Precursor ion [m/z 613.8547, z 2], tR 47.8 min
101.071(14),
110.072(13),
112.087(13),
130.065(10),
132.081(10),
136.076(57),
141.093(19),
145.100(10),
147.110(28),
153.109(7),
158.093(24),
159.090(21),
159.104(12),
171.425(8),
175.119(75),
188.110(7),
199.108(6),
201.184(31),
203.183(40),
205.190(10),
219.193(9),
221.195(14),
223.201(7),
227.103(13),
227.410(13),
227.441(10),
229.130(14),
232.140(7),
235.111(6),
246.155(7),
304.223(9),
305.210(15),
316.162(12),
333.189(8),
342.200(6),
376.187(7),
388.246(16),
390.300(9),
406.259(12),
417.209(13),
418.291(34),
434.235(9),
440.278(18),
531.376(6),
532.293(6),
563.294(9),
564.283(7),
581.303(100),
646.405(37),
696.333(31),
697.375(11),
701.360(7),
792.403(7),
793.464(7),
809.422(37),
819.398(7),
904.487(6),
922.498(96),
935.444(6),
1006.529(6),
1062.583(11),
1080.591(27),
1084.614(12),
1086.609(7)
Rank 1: [iTRAQ8plex]-LLDFTSAR (99%)
Molecular formula: C48[13C]7H91N14[15N]O16 | Precursor mass error: -2.0 ppm | Matched intensity: 43% | Bonds covered: 7 of 7 | Observed mass: 1225.695 Da | Residues the ladder does not order: none
Annotated peaks:
112.087 Imm-R-NH3
158.093 y1-NH3
175.119 y1
229.130 y2-NH3
246.155 y2
305.210 intact tag
316.162 y3-NH3
333.189 y3
376.187 internal LDF
390.300 a1
417.209 y4-NH3
418.291 b1
434.235 y4
531.376 b2
563.294 y5-H2O
564.283 y5-NH3
581.303 y5
646.405 b3
696.333 y6
792.403 y7-NH3
793.464 b4
809.422 y7

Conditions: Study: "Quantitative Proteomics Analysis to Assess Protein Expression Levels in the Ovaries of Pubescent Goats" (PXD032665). Species sampled: Capra hircus. The sample: strain: Anhui white goat; material: ovary; itraq mix: prepubertal and pubertal ovaries. Digestion of the proteins employed trypsin. Spectra were acquired on Q Exactive HF.